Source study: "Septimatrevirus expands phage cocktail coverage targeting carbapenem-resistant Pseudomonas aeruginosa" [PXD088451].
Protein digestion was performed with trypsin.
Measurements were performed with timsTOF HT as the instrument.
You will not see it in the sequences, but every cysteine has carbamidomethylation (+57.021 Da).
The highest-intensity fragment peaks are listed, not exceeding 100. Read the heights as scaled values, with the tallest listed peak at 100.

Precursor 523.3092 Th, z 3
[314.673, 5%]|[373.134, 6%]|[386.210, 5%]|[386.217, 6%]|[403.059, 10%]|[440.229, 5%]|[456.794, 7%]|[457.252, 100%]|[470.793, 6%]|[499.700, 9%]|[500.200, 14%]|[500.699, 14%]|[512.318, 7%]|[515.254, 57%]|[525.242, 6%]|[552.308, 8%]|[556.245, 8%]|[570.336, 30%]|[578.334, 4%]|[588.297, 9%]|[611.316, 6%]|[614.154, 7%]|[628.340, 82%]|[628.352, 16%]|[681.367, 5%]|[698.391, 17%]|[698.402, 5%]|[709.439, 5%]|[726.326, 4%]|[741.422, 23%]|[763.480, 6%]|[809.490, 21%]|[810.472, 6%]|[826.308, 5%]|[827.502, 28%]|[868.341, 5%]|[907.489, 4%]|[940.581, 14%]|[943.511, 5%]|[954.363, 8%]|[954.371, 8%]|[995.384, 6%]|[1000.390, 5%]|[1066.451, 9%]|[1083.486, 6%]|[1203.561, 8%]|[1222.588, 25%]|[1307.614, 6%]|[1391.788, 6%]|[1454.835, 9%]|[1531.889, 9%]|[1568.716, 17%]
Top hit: IKVNGITTLIENPR
ID confidence: very high, 99%
Mods: none | Chemical formula: C69H122N20O21 | Monoisotopic mass: 1566.9093 Da | Share of listed intensity explained: 39% | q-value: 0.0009 | Order not fixed by the main ion series: K2-G5, N12-R14
Labelled peaks:
- y5, 628.340
- y4, 515.254
- b8, 827.502
- y6, 741.422
- b8-H2O, 809.490
- b9, 940.581
- y13, 1454.835
- b5, 512.318
- y3, 386.217
- b9++, 470.793
- b8-NH3, 810.472
- y5-NH3, 611.316
- y5++, 314.673
- y8, 943.511